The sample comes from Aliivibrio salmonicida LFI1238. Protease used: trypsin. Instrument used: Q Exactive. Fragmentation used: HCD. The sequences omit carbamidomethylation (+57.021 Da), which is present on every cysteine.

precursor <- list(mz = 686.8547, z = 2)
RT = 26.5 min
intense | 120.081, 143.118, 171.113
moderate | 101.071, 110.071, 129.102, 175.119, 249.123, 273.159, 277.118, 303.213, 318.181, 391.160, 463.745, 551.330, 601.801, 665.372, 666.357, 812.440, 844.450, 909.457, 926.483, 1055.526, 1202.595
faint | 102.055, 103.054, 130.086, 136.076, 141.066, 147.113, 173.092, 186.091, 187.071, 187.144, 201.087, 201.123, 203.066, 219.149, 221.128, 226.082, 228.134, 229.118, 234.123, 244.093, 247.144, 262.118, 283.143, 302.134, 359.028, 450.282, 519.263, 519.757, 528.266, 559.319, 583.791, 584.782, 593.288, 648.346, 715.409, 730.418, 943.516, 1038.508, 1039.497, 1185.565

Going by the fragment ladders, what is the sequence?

The uncharged mass of the precursor at m/z 686.8547 (2+) is 1371.695 Da.

y ladder from the C-terminus, baseline water + proton = 19.018:
y1 175.119: +156.101 = R
y2 303.213: +128.094 = K
y3 450.282: +147.069 = F
y4 551.330: +101.048 = T
y5 665.372: +114.042 = N
y6 812.440: +147.068 = F
y7 926.483: +114.043 = N
y8 1055.526: +129.043 = E
y9 1202.595: +147.069 = F
Whole peptide (MH+) minus the last y ion: 170.11 = maybe A + V, or G + L/I; order not shown

b series, N-terminal residue first, counted from a proton (1.007):
b2 171.113: +170.106 = maybe A + V, or G + L/I; order not shown
b3 318.181: +147.068 = F

These singly charged ions give only part of the sequence: (170.106 Da)FENFNTFKR.

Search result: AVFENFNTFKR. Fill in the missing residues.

Gap 170.106 -> AV (170.106)
Calculated mass 1371.694 Da; observed 1371.695 Da.

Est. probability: 99%
Ion assignments:
175.119  y1
303.213  y2
450.282  y3
551.330  y4
665.372  y5
812.440  y6
926.483  y7
463.745  y7 2+
1055.526  y8
528.266  y8 2+
1202.595  y9
601.801  y9 2+
171.113  b2
318.181  b3
648.346  y5-NH3
909.457  y7-NH3
1038.508  y8-NH3
519.263  y8-H2O 2+
519.757  y8-NH3 2+
1185.565  y9-NH3
593.288  y9-NH3 2+
143.118  a2
219.149  int. VF-CO
221.128  int. TF-CO
226.082  int. EN-H2O
234.123  int. NF-CO
244.093  int. EN
247.144  int. VF
249.123  int. TF
262.118  int. NF
277.118  int. FE
391.160  int. FEN
102.055  E immonium
120.081  F immonium